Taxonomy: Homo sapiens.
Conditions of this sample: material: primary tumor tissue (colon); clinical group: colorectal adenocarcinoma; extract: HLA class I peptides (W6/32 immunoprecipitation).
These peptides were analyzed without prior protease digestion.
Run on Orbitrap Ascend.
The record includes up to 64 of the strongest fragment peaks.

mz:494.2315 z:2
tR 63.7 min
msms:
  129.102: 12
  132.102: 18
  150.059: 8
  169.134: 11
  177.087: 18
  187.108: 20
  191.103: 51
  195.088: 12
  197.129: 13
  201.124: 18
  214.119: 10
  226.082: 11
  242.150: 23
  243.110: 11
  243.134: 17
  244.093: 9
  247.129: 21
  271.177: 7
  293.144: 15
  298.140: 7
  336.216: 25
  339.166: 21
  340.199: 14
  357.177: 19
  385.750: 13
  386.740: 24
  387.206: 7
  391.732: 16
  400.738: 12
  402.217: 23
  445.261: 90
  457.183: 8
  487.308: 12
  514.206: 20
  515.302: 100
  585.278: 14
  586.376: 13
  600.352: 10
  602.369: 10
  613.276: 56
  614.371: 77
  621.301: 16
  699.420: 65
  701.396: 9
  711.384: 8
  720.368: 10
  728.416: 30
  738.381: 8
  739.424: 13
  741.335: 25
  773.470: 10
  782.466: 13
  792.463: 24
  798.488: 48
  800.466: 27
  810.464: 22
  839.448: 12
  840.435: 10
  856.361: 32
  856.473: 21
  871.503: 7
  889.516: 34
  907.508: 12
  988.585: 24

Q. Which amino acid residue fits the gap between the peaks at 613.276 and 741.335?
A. Peak-to-peak difference 128.059; matches glutamine (Q), residue mass 128.059.

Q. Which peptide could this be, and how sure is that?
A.
1. GHFDGVQDL - 99%

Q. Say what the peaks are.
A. y1 at 132.102 | b2 at 195.088 | y2 at 247.129 | b6-H2O++ at 298.140 | y3-H2O at 357.177 | b4 at 457.183 | b5 at 514.206 | a6 at 585.278 | b6 at 613.276 | b7 at 741.335 | b8 at 856.361
Apparently also in the isolation window: VPNKFLVTA [z=2] - y2 at 191.103 | b2 at 197.129 | b6 at 699.420 | y7 at 792.463 | b7 at 798.488 | y8 at 889.516